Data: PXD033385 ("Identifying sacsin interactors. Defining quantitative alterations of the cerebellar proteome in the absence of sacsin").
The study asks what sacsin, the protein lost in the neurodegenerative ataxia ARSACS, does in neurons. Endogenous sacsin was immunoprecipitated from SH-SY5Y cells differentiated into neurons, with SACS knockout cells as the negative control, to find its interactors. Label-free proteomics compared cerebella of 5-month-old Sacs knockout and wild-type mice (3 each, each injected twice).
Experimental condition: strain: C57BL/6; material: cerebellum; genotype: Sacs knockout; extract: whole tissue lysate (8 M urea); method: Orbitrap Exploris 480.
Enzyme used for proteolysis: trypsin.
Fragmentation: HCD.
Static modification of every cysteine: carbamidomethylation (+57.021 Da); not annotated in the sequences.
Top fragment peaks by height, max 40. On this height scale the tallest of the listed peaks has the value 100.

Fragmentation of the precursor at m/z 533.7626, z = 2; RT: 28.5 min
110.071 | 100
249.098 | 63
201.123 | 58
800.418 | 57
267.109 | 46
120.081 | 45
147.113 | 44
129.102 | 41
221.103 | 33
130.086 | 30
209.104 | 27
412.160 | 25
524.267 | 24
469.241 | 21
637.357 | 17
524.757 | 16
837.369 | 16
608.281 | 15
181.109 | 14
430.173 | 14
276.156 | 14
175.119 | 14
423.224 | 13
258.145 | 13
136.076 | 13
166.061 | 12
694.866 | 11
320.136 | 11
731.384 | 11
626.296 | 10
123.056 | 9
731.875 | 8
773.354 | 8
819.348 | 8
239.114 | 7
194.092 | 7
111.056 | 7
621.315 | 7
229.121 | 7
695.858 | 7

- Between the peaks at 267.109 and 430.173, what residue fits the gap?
  The residue mass of tyrosine (Y) is 163.063, which matches the gap of 163.064.

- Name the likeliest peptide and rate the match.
  EHYLTFEK
Confidence in the match: almost certain

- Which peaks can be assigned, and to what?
  110.071 = imm H, 120.081 = imm F, 129.102 = y_1-H2O, 130.086 = y_1-NH3, 136.076 = imm Y, 147.113 = y_1, 239.114 = a_2, 249.098 = b_2-H2O, 258.145 = y_2-H2O, 267.109 = b_2, 276.156 = y_2, 412.160 = b_3-H2O, 423.224 = y_3, 430.173 = b_3, 469.241 = y_7 2+, 524.267 = y_4, 524.757 = prec-H2O 2+, 626.296 = b_5-H2O, 637.357 = y_5, 773.354 = b_6-H2O, 800.418 = y_6

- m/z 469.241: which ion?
  Identity of m/z 469.241: y_7 2+ - the last 7 residues (HYLTFEK), charge 2+.

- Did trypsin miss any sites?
  No site was missed.